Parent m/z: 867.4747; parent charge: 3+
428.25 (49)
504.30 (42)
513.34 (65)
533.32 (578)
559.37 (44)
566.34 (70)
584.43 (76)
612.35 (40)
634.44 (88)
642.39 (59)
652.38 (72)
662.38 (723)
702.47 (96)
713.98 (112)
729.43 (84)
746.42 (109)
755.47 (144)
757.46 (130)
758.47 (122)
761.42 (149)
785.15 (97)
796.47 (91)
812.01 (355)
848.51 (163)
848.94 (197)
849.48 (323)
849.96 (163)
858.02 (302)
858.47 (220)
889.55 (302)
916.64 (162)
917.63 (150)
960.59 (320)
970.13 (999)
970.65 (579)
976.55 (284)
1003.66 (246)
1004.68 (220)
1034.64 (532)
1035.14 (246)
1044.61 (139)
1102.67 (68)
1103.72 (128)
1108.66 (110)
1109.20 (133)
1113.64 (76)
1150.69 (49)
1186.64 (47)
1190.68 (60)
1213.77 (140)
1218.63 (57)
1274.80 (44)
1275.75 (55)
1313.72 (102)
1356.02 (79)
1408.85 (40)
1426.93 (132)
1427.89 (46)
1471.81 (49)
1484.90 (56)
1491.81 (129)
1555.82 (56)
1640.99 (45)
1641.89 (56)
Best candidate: ATVLQAPVDFASLITIAQVEPNFR
Conf.: 90%
Modifications: none; Chemical formula: C119H190N30O35; Precursor mass error: +0.5 ppm; Backbone bonds with an ion: 12 of 23; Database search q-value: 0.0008; Neutral mass: 2599.402 Da
Assignments:
b5 513.34
y4 533.32
b6-H2O 566.34
b6 584.43
y5 662.38
b14^2 713.98
b15-H2O^2 755.47
y6 761.42
b16-H2O^2 812.01
y7 889.55
y8 or y17^2 960.59
b19^2 970.13
b20^2 1034.64
y19^2 1044.61
y20^2 1108.66
b11 1113.64
b23^2 1213.77
b13 1313.72
b14-H2O 1408.85
b14 1426.93
b14 iso1 1427.89
b16 1640.99
b16 iso1 1641.89

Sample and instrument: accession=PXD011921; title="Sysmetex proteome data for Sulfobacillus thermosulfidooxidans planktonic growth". Part of a biomining project studying planktonic and biofilm cells of acidophilic bacteria during bioleaching of chalcopyrite, with single and mixed species cultures and different inoculation orders. This dataset covers the proteome of planktonic Sulfobacillus thermosulfidooxidans cells. The sample: organism: Sulfobacillus thermosulfidooxidans; strain: DSM 9293; genome: GCF_900176145.1; material: planktonic cells. Digestion: trypsin. Instrument used: LTQ Orbitrap Elite. Fragments were measured at unit resolution, so match them within 0.5 m/z.